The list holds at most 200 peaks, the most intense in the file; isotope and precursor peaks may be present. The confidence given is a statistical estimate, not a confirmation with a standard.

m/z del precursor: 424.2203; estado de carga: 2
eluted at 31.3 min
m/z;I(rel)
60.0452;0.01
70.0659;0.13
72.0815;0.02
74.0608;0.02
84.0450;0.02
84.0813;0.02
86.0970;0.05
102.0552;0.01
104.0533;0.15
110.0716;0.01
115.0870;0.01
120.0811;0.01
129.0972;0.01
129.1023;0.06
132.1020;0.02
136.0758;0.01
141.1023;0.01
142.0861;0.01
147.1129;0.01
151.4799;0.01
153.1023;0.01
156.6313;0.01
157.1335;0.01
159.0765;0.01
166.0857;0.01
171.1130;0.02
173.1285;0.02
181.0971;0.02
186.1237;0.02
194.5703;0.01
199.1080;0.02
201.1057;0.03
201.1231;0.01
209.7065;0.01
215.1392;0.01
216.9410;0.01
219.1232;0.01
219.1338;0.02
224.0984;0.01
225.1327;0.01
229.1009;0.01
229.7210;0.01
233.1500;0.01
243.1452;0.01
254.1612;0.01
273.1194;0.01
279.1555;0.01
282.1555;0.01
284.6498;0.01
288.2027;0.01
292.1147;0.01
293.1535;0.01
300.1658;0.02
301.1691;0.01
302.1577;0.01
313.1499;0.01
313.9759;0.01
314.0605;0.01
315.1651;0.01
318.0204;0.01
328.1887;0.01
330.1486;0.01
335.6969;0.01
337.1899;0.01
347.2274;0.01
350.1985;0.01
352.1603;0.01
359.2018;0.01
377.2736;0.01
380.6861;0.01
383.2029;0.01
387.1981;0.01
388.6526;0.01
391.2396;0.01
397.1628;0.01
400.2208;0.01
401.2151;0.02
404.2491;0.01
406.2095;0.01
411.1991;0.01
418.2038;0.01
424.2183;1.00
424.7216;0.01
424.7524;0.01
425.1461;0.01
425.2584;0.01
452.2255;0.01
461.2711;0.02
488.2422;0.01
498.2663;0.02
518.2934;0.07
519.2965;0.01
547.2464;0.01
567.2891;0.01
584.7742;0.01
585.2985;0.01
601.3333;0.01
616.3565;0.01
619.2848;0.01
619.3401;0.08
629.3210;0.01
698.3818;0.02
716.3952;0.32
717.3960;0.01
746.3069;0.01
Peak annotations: 424.2183 [prec++] | 716.3952 [y8+] | 104.0533 [M immonium] | 70.0659 [P immonium] | 619.3401 [y7+] | 518.2934 [y6+] | 86.0970 [L/I immonium] | 201.1057 [a2+] | 132.1020 [y1+] | 219.1338 [y2+] | 698.3818 [y8-H2O+] | 171.1130 [int PT-CO] | 199.1080 [int PT] | 181.0971 [int PT-H2O] | 74.0608 [T immonium] | 186.1237 [int GK] | 84.0813 [K-NH3 immonium] | 498.2663 [int PTGGGK] | 461.2711 [y5+] | 300.1658 [int GGGK] | 229.1009 [b2+] | 330.1486 [b3+] | 201.1231 [y2-H2O+] | 424.7216 [prec++ isotope] | 601.3333 [y7-H2O+] | 60.0452 [S immonium] | 273.1194 [int TGGG] | 301.1691 [int GGGK isotope] | 404.2491 [y4+] | 243.1452 [int GGK] | 347.2274 [y3+] | 313.1499 [int PTGG] | 519.2965 [y6+ isotope] | 159.0765 [int TG] | 717.3960 [y8+ isotope]
Candidates, best first: {"MPTGGGKSL": "confident, 99%"}
Mods: none
Formula: C35H62N10O12S
Calculated monoisotopic mass: 846.4269 Da
Matched intensity: 85%
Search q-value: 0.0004
Residues whose order the peaks leave open: none

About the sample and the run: This sample is of Homo sapiens origin. Recorded for this sample: material: lung tumor tissue; clinical group: non-small cell lung carcinoma; extract: MHC class I immunoprecipitation (W6/32), eluted peptides. The peptides under study were measured in the absence of a protease digestion step. The spectra were recorded on orbitrap.